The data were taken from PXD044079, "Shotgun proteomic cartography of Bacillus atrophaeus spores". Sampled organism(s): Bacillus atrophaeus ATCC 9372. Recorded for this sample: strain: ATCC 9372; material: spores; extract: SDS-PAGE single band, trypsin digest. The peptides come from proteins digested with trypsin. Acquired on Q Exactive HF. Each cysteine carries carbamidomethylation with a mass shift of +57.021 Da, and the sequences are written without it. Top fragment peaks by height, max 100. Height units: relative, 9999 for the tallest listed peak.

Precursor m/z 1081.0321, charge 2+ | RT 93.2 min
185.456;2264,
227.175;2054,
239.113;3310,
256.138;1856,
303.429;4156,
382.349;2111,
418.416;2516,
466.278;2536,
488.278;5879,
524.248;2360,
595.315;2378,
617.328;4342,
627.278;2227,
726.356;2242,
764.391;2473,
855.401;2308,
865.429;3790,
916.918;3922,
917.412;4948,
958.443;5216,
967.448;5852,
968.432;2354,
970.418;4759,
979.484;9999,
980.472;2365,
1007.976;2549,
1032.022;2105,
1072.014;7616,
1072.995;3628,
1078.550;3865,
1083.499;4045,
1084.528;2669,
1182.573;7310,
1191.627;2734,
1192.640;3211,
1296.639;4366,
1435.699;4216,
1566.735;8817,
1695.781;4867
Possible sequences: {"VKTHEMEDLVNTFENQVK": "99%"}
Modified residues: none; Formula: C93H149N25O32S; Bond coverage: 15 of 17; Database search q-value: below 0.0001; Protein's organism: Bacillus atrophaeus
Ion assignments:
239.113  int(TH)
466.278  b4
488.278  y4
595.315  b5
617.328  y5
726.356  b6
764.391  y6
855.401  b7
865.429  y7
916.918  y15^2
917.412  y15^2 isotope
958.443  b16^2
967.448  y16^2
970.418  b8
979.484  y8
1007.976  b17^2
1072.014  p-H2O^2
1078.550  y9
1083.499  b9
1182.573  b10
1191.627  y10
1192.640  y10 isotope
1296.639  b11
1435.699  y12
1566.735  y13
1695.781  y14